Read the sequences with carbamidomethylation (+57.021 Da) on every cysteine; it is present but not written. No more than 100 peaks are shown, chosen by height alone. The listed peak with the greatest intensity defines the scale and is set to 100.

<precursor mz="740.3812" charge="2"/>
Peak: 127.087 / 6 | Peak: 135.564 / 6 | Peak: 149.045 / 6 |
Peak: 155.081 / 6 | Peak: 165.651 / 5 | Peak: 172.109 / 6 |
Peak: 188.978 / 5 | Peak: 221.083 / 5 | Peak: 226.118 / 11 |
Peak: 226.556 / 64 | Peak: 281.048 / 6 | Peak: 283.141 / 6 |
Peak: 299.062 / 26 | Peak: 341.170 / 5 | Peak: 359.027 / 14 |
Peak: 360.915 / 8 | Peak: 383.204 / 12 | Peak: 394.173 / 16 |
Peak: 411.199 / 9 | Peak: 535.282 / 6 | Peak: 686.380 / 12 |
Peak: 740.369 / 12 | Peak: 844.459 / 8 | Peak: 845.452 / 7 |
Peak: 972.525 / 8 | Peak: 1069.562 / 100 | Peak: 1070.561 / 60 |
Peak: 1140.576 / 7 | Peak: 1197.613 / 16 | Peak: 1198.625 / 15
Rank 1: GPQGAPQSAPETIAR
Conf.: probable
Theoretical neutral mass: 1478.7478 Da | Precursor mass error: +0.1 ppm | Backbone bonds with an ion: 7 of 14 | Residues whose order the peaks leave open: G1-P2, S8-A9, P10-R15
Assignments: 127.087 -> a(2) | 155.081 -> b(2) | 226.118 -> internal PQ | 283.141 -> b(3) | 383.204 -> a(5) | 394.173 -> b(5)-NH3 | 411.199 -> b(5) | 535.282 -> y(10)++ | 686.380 -> y(6) | 844.459 -> y(8) | 972.525 -> y(9) | 1069.562 -> y(10) | 1070.561 -> y(10) isotope | 1140.576 -> y(11) | 1197.613 -> y(12) | 1198.625 -> y(12) isotope

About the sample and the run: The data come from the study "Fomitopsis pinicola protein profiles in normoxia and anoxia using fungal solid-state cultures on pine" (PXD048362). Source organism: Fomitopsis pinicola. Protein digestion was performed with trypsin. Mass spectrometer used: Orbitrap Exploris 480.